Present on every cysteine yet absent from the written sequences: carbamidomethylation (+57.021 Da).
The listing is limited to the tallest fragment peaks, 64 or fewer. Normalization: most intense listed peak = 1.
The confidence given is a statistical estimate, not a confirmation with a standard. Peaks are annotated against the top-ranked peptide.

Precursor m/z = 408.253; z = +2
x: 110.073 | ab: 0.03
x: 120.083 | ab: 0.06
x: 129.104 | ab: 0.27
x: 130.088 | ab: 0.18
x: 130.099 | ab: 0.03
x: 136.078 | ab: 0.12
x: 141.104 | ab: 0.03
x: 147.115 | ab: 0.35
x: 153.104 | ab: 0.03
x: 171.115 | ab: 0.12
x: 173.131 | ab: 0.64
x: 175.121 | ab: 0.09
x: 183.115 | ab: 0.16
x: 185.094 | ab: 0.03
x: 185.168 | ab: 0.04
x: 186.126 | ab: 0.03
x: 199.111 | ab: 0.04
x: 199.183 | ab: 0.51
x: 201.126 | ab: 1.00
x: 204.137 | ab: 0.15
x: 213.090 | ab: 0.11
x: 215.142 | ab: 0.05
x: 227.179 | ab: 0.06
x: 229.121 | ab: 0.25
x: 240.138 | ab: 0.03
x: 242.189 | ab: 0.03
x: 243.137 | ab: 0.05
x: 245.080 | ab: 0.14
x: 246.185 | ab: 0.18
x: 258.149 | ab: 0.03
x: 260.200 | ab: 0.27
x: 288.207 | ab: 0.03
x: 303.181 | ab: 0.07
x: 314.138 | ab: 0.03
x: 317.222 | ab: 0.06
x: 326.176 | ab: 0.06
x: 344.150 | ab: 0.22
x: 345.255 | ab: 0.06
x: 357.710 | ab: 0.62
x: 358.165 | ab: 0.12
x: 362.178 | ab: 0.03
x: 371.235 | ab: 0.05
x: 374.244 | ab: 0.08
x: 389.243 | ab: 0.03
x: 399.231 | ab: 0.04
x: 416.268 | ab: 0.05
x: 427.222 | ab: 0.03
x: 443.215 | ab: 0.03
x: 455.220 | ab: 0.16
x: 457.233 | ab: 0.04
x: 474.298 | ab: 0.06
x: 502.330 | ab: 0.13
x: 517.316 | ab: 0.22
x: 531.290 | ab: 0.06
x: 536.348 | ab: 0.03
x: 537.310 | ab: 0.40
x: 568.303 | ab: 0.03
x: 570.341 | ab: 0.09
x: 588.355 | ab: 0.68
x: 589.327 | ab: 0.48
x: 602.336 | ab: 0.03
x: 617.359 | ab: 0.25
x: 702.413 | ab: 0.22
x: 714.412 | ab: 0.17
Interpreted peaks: y1 147.115, y2 246.185, y3 345.255, y4 474.298, y5 589.327, y6 702.413, b2 227.179, y1-H2O 129.104, y1-NH3 130.088, a2 199.183, internal DEV 344.150, internal IDE 358.165, internal IDEV 457.233
Candidates:
* LIDEVVK, probability 98%
Modifications: none; Monoisotopic mass: 814.4800 Da; Precursor neutral mass: 814.491 Da; Residues the ladder does not order: none
Probably mixed in: TPDIEIK, charge 2, m/z 408.24; its peaks: b2 199.111, y2 260.200, b3 314.138, y3 389.243, b4 427.222, y4 502.330, y5 617.359, y6 714.412

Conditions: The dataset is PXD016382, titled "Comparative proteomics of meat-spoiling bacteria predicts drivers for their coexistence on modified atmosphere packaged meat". Digestion enzyme: trypsin. The fragmentation method was HCD, and the measurements were made on Q Exactive HF-X.